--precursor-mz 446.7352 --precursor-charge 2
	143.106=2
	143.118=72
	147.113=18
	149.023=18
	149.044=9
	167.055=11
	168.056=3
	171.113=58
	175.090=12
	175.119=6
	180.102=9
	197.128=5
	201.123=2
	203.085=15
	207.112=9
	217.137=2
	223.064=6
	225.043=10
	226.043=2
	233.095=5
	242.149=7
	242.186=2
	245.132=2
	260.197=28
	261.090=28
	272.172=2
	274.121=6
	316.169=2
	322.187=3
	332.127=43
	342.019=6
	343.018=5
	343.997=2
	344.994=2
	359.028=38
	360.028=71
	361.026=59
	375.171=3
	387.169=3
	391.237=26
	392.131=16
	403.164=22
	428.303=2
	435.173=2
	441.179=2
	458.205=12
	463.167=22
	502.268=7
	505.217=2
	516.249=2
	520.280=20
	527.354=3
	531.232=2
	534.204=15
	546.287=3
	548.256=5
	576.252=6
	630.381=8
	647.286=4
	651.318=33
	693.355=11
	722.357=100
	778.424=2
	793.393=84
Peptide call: VAAMEMLK, probability 0.99
Mods: none | Molecular formula: C38H69N9O11S2 | Error: +0.1 ppm | Intensity explained: 63% | Cleavages seen: 7 of 7 | Protein match: Unconventional myosin-Id (Myo1d, Q63357) | Protein positions: 804-811 | Taxon: Rattus norvegicus
Fragment matches:
a(2) 143.118
y(1) 147.113
b(2) 171.113
AM-CO internal 175.090
AM internal 203.085
ML-CO internal 217.137
ME-CO internal 233.095
b(3) 242.149
y(2)-H2O 242.186
ML internal 245.132
y(2) 260.197
ME internal 261.090
AAM internal 274.121
AME internal 332.127
y(3) 391.237
MEM internal 392.131
AAME internal 403.164
AMEM internal 463.167
y(4)-H2O 502.268
MEML internal 505.217
y(4) 520.280
y(5) 651.318
y(6) 722.357
y(7) 793.393

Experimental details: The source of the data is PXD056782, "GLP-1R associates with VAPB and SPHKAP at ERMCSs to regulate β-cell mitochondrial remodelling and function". organism=Rattus norvegicus. The study asks how the activated GLP-1 receptor in pancreatic beta cells links to mitochondrial remodelling. Anti-FLAG co-immunoprecipitates from rat INS-1 832/3 cells stably expressing SNAP/FLAG-tagged human GLP-1R were analysed by label-free LC-MS/MS to define receptor interactors under vehicle versus brief agonist stimulation. Recorded for this sample: material: beta cell line (insulinoma cells); extract: anti-FLAG co-immunoprecipitate, on-bead tryptic digest. The protease here was trypsin. Acquired on Q Exactive with HCD.